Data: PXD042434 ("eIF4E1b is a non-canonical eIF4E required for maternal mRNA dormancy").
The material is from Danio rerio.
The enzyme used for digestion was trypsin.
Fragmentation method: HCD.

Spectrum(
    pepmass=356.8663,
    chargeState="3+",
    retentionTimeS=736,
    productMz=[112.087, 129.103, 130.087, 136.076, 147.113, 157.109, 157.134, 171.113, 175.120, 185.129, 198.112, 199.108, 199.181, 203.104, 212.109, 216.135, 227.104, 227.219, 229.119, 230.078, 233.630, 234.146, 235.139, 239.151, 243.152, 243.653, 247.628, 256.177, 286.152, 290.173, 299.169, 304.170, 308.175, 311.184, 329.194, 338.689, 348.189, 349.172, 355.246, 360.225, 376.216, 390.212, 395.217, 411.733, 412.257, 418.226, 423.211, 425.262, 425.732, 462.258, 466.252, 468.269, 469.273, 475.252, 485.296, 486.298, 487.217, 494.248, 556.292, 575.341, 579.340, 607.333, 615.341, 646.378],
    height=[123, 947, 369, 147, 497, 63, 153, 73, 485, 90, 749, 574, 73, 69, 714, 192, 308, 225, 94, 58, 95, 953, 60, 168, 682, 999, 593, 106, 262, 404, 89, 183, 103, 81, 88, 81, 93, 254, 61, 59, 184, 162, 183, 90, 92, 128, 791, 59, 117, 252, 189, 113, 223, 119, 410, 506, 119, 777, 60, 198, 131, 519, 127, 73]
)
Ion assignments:
147.113,y(1)
234.146,y(2)
349.172,y(3)
462.258,y(4)
575.341,y(5)
646.378,y(6)
286.152,b(2)
423.211,b(3)
212.109,b(3)++
494.248,b(4)
247.628,b(4)++
607.333,b(5)
304.170,b(5)++
418.226,b(7)++
129.103,y(1)-H2O
130.087,y(1)-NH3
216.135,y(2)-H2O
203.104,b(3)-H2O++
395.217,a(3)
466.252,a(4)
579.340,a(5)
157.134,int AL-CO
185.129,int AL
229.119,int ID
112.087,imm R-NH3
Leading candidate: REHALIDSK
Posterior probability: 99%
PTMs: none | Calculated monoisotopic mass: 1067.5724 Da | Error: +4.4 ppm | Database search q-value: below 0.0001 | Protein: NAD-dependent protein deacetylase sirtuin-2 (sirt2, Q7ZVK3) | Protein positions: 344-352 | Observed mass: 1067.577 Da | Order taken from the database: R1-E2